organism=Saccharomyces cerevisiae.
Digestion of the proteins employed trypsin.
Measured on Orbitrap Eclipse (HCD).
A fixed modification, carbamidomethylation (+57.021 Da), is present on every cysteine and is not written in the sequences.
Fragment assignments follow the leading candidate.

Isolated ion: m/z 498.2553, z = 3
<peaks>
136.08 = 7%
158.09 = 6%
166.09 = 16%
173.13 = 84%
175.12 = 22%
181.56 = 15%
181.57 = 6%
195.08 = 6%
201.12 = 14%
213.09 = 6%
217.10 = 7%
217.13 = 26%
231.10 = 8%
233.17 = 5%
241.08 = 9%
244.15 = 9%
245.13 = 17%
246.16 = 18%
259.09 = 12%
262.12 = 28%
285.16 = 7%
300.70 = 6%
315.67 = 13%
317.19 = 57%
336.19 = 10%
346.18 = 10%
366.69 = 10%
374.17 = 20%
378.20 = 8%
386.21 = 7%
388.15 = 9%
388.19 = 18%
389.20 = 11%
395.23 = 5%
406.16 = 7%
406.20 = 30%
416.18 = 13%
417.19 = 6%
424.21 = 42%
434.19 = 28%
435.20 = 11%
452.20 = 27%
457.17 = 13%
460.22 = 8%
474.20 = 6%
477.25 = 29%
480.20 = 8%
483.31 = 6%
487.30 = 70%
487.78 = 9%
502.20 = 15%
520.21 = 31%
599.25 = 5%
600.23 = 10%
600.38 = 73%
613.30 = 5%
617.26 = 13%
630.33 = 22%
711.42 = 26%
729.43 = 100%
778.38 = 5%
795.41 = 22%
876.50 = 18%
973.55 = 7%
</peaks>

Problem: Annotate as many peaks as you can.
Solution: 175.12: y1+ | 246.16: y2+ | 317.19: y3+ | 487.30: y4+ | 244.15: y4++ | 600.38: y5+ | 300.70: y5++ | 729.43: y6+ | 876.50: y7+ | 973.55: y8+ | 259.09: b2+ | 406.16: b3+ | 520.21: b4+ | 617.26: b5+ | 158.09: y1-NH3+ | 711.42: y6-H2O+ | 241.08: b2-H2O+ | 388.15: b3-H2O+ | 502.20: b4-H2O+ | 599.25: b5-H2O+ | 600.23: b5-NH3+ | 231.10: a2+ | 217.13: int. PF-CO | 245.13: int. PF | 262.12: int. FN | 374.17: int. PFE

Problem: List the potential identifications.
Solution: EEFNPFEIK(ac)AAR - 0.99

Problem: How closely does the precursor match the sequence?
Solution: +5.5 ppm, based on a calculated m/z of 498.2525.

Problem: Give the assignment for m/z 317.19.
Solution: The identity of the m/z 317.19 peak is y3+: the last 3 residues (AAR), charge 1+.

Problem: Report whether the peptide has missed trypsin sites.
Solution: Count: 0.

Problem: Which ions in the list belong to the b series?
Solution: b2, b3, b4 and b5.